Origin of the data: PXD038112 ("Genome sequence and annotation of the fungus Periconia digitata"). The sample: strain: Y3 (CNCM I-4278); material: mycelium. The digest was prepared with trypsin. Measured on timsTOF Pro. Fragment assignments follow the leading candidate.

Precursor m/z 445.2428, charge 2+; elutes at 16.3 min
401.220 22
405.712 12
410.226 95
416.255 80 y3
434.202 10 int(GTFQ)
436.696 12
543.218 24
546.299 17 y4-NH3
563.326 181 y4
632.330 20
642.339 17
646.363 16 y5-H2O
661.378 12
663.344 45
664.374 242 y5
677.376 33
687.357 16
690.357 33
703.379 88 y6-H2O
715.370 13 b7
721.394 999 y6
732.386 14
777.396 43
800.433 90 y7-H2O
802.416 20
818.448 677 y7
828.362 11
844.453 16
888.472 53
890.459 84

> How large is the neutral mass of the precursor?
888.471 Da; that is (m/z − 1.00728) times 2.

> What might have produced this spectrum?
* APGTFQIR 0.99

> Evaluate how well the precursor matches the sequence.
The deviation from the calculated m/z of 445.2482 is -12.0 ppm.

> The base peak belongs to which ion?
The identity of the m/z 721.394 peak is y6: the last 6 residues (GTFQIR), charge 1+.